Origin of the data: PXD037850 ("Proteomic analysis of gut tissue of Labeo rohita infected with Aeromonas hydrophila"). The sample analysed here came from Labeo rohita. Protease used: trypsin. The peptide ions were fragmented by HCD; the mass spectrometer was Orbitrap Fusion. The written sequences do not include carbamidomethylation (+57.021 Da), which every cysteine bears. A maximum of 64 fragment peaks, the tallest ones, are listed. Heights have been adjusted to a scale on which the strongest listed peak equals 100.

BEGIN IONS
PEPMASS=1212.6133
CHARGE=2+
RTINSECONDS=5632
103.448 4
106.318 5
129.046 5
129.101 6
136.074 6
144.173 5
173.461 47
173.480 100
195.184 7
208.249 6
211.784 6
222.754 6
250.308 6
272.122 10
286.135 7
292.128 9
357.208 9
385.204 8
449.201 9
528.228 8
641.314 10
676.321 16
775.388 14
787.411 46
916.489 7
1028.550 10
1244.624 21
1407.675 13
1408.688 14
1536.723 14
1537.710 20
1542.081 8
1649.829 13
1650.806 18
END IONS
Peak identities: 129.101 -> y1-H2O | 136.074 -> imm Y | 272.122 -> b3 | 286.135 -> int(DGL) | 357.208 -> a4 | 385.204 -> b4 | 449.201 -> int(DGLY) | 676.321 -> b6 | 775.388 -> b7 | 787.411 -> y7 | 1028.550 -> y9 | 1244.624 -> y11 | 1407.675 -> y12 | 1408.688 -> y12 M+1 | 1536.723 -> y13
Candidate: VDGLYQVIEYSEIQPETAELK, probability 90%
Molecular formula: C109H170N24O38
Theoretical neutral mass: 2423.2108 Da
Explained intensity: 41%
Backbone bonds with an ion: 9 of 20
Organism: Labeo rohita
Measured neutral mass: 2423.212 Da
Order not shown by the fragments: V1-G3, Y5-Q6, S11-E12, I13-Q14, P15-K21